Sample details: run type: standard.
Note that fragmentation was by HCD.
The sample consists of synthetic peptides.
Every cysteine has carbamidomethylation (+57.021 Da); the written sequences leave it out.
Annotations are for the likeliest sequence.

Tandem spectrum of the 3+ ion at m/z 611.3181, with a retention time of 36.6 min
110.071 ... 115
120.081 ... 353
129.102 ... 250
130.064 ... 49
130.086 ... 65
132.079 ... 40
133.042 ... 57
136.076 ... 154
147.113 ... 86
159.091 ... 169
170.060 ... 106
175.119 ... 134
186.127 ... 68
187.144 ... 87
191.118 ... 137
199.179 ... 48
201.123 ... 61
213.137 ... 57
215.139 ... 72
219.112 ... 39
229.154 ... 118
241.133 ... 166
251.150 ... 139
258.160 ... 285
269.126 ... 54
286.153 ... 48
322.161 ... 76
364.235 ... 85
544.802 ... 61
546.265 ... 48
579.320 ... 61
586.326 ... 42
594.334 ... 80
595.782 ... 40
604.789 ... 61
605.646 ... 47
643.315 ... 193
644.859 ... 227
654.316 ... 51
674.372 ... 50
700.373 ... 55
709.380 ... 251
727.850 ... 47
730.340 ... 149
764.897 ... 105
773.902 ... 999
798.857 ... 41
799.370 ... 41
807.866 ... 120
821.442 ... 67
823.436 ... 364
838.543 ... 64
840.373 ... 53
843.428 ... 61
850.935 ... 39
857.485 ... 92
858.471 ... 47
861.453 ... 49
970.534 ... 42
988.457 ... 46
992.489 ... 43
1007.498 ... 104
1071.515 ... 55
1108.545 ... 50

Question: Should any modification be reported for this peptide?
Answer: No, none to report.

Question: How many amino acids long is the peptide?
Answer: Number of residues: 15.

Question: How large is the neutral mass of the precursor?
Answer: Taking the proton mass 1.00728 off the m/z and then multiplying by 3 gives 1830.932 Da.

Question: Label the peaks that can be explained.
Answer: [(175.119, "y1"), (586.326, "y5"), (861.453, "y7"), (544.802, "y9(2+)"), (594.334, "y10(2+)"), (644.859, "y11(2+)"), (709.380, "y12(2+)"), (773.902, "y13(2+)"), (823.436, "y14(2+)"), (286.153, "b2"), (700.373, "y12-H2O(2+)"), (764.897, "y13-H2O(2+)"), (258.160, "a2"), (605.646, "p-NH3(3+)"), (201.123, "TV internal"), (120.081, "imm(F)"), (159.091, "imm(W)")]

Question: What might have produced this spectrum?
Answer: WVEETVARFQSPNIR (confidence 99%)

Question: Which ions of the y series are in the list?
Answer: y1, y5, y7, y9, y10, y11, y12, y13 and y14.

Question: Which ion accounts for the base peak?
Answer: That's y13(2+) at m/z 773.902, in other words the last 13 residues (EETVARFQSPNIR), charge 2+.

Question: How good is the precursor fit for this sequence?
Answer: The calculated m/z comes out at 611.3198, for an error of -2.8 ppm.